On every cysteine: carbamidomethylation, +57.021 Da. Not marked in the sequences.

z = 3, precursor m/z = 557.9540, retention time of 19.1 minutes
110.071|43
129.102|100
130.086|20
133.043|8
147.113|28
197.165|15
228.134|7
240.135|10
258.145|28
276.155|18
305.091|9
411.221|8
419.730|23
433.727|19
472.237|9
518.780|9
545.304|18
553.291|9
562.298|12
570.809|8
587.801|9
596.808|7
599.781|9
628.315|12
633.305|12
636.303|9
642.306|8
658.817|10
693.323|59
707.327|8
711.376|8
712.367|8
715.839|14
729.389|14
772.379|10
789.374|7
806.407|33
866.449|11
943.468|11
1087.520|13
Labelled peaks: y_1 147.113; y_2 276.155; y_5 636.303; y_6 693.323; y_7 806.407; y_8 943.468; y_8 2+ 472.237; y_10 1087.520; y_12 2+ 658.817; y_13 2+ 715.839; y_14 2+ 772.379; b_7 729.389; b_8 866.449; b_8 2+ 433.727; b_10 2+ 518.780; b_11 2+ 562.298; b_12 2+ 642.306; y_1-H2O 129.102; y_1-NH3 130.086; y_2-H2O 258.145; y_7-NH3 789.374; y_11-NH3 2+ 599.781; y_13-NH3 2+ 707.327; b_7-H2O 711.376; b_7-NH3 712.367; b_11-H2O 2+ 553.291; b_12-H2O 2+ 633.305; int LN 228.134; int GSC 305.091; imm. H 110.071; imm. C(cam) 133.043
Peptide call: KLNTQGSHLGSCIEK
Reliability: 99%
Close rivals: none
Formula: C69H118N22O24S | Calculated monoisotopic mass: 1670.8410 Da | Error: -0.5 ppm | Bond coverage: 12 of 14 | Stretches of unproven order: T4-Q5, G6-S7

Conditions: Recorded for this sample: run type: standard. Fragmentation by HCD. The sample consists of synthetic peptides.